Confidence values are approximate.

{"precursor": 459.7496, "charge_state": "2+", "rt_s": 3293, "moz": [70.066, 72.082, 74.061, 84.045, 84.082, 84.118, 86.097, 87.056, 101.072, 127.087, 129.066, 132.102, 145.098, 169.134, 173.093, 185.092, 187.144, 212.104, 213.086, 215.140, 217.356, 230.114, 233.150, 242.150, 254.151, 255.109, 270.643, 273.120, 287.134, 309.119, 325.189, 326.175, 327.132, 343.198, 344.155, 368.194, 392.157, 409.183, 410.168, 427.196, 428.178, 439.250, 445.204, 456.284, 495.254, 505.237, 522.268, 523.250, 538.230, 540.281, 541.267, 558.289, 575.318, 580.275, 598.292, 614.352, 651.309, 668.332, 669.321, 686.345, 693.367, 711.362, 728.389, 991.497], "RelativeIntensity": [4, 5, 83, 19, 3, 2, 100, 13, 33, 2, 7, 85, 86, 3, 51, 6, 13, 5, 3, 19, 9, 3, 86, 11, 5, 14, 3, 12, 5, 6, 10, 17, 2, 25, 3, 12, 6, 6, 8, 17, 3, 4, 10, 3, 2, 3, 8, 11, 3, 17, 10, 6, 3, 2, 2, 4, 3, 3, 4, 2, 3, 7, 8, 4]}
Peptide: TANGTLQTL, very strong
Chemical formula: C38H67N11O15
Calculated monoisotopic mass: 917.4818 Da
Backbone bonds with an ion: 7 of 8
Source protein: Sterol regulatory element-binding protein 2 (SREBF2, Q12772)
Residues: 215-223
Organism: Homo sapiens
Order taken from the database: T1-A2
Peak assignments: a1 (74.06), Q-17 immonium (84.05), L/I immonium (86.10), N immonium (87.06), Q immonium (101.07), y1 (132.10), a2 (145.10), b2 (173.09), int(QT-18) (212.10), y2-18 (215.14), int(QT) (230.11), y2 (233.15), int(LQ) (242.15), int(NGT-18) (255.11), int(NGT) (273.12), b3 (287.13), b4-17 (327.13), y3-18 (343.20), b4 (344.16), b5-18 (427.20), b5-17 (428.18), b5 (445.20), y4-18 (456.28), b6-18 (540.28), b6-17 (541.27), b6 (558.29), y6-18 (614.35), b7-18 (668.33), b7-17 (669.32), b7 (686.35), y7-18 (728.39)

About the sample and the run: The material is from Homo sapiens. The sample: extract: MHC class I immunoprecipitated peptides. Keep in mind that nobody digested this sample with a protease before measuring it. Data were collected on orbitrap.